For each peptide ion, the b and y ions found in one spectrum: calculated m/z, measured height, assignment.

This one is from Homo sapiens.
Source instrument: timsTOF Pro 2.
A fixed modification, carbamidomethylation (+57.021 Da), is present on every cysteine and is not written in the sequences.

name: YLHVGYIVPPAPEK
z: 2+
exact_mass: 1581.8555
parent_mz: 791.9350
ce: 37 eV
m_z: [414.214, 513.282, 541.298, 570.303, 638.351, 733.367, 737.419, 846.451, 850.503, 945.519, 1013.567, 1042.572, 1070.588, 1169.656, 1210.662, 1436.757]
relInt: [53, 51, 63, 87, 100, 46, 48, 46, 11, 58, 72, 12, 85, 97, 53, 37]
label: ["b3", "b4", "y5", "b5", "y6", "b6", "y7", "b7", "y8", "b8", "y9", "b9", "y10", "y11", "b11", "b13"]

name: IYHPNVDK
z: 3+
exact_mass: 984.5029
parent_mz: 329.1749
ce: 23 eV
m_z: [262.140, 277.155, 355.185, 361.208, 414.214, 436.717, 475.251, 572.304, 625.309, 709.363]
relInt: [44, 35, 5, 26, 35, 36, 81, 100, 29, 26]
label: ["y2", "b2", "y6++", "y3", "b3", "y7++", "y4", "y5", "b5", "y6"]

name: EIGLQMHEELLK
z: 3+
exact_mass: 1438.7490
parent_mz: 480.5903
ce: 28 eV
m_z: [260.197, 450.236, 514.266, 570.808, 599.318, 631.366, 768.425, 899.466, 938.440, 1027.524]
relInt: [74, 21, 82, 67, 58, 100, 29, 71, 23, 29]
label: ["y2", "y7++", "y8++", "y9++", "y10++", "y5", "y6", "y7", "b8", "y8"]

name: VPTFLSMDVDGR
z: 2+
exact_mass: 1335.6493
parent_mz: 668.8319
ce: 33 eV
m_z: [298.176, 445.245, 446.236, 558.329, 561.263, 645.361, 692.303, 776.401, 779.335, 891.428, 892.419, 1039.488, 1105.523, 1140.535, 1162.545, 1237.588]
relInt: [37, 41, 50, 53, 24, 51, 62, 33, 100, 55, 38, 35, 16, 38, 46, 54]
label: ["b3", "b4", "y4", "b5", "y5", "b6", "y6", "b7", "y7", "b8", "y8", "y9", "b10", "y10", "b11", "y11"]

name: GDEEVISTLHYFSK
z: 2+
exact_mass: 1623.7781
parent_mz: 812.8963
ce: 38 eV
m_z: [302.098, 381.213, 431.141, 530.209, 544.277, 643.293, 681.336, 730.325, 794.420, 895.467, 944.457, 982.499, 1081.516, 1095.583, 1194.652, 1244.579, 1323.694, 1391.648]
relInt: [41, 23, 50, 74, 25, 23, 41, 18, 20, 34, 5, 100, 5, 31, 12, 24, 15, 9]
label: ["b3", "y3", "b4", "b5", "y4", "b6", "y5", "b7", "y6", "y7", "b9", "y8", "b10", "y9", "y10", "b11", "y11", "b12"]

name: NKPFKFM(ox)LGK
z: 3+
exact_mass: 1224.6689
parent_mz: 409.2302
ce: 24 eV
m_z: [243.145, 443.746, 492.273, 556.320, 611.322, 739.417, 886.486]
relInt: [54, 81, 100, 91, 70, 88, 73]
label: ["b2", "y7++", "y8++", "y9++", "y5", "y6", "y7"]

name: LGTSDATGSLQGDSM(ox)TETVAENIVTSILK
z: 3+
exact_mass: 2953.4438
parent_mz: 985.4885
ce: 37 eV
m_z: [373.281, 460.313, 474.219, 561.361, 644.380, 646.304, 660.429, 703.326, 759.425, 773.513, 790.358, 887.556, 903.442, 1016.599, 1031.500, 1087.636, 1186.704, 1287.752, 1290.581, 1416.794]
relInt: [56, 75, 26, 28, 100, 11, 81, 66, 72, 60, 81, 51, 53, 24, 67, 51, 45, 75, 23, 44]
label: ["y3", "y4", "b5", "y5", "y12++", "b7", "y6", "b8", "y14++", "y7", "b9", "y8", "b10", "y9", "b11", "y10", "y11", "y12", "b14", "y13"]

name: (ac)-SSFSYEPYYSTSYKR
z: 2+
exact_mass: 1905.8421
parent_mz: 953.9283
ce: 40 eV
m_z: [364.150, 451.182, 466.277, 614.246, 741.389, 743.288, 840.341, 904.452, 1003.404, 1164.568, 1293.611, 1354.547, 1456.674]
relInt: [79, 78, 86, 51, 64, 45, 43, 66, 100, 95, 71, 45, 82]
label: ["b3", "b4", "y3", "b5", "y6", "b6", "b7", "y7", "b8", "y9", "y10", "b11", "y11"]

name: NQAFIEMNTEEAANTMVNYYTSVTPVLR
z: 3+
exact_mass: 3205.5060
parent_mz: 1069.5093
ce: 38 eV
m_z: [243.109, 314.146, 387.271, 461.214, 484.324, 574.298, 585.372, 656.848, 684.440, 703.341, 706.383, 771.472, 822.427, 834.381, 872.520, 948.424, 1015.007, 1035.583, 1178.515, 1198.647, 1307.557, 1312.690, 1378.594, 1482.709, 1542.798]
relInt: [45, 46, 34, 43, 71, 41, 100, 38, 38, 21, 29, 42, 72, 11, 57, 49, 40, 35, 29, 54, 20, 8, 10, 26, 43]
label: ["b2", "b3", "y3", "b4", "y4", "b5", "y5", "y11++", "y6", "b6", "y12++", "y7", "y14++", "b7", "y8", "b8", "y18++", "y9", "b10", "y10", "b11", "y11", "b12", "y26++", "y13"]

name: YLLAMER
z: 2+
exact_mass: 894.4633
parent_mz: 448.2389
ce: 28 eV
m_z: [277.155, 304.162, 435.202, 506.239, 592.316, 619.323, 721.359, 732.407]
relInt: [9, 8, 18, 18, 2, 100, 1, 17]
label: ["b2", "y2", "y3", "y4", "b5", "y5", "b6", "y6"]

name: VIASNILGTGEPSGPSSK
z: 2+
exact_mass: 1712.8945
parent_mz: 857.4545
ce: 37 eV
m_z: [234.145, 321.177, 418.230, 475.251, 485.272, 562.283, 598.356, 659.336, 711.440, 768.461, 788.378, 845.400, 869.509, 926.531, 946.448, 1003.469, 1055.573, 1116.553, 1296.679, 1343.680, 1393.732, 1430.712, 1501.749]
relInt: [14, 12, 36, 41, 35, 27, 49, 73, 36, 47, 57, 100, 6, 7, 39, 90, 48, 40, 25, 26, 22, 7, 6]
label: ["y2", "y3", "y4", "y5", "b5", "y6", "b6", "y7", "b7", "b8", "y8", "y9", "b9", "b10", "y10", "y11", "b11", "y12", "b14", "y14", "b15", "y15", "y16"]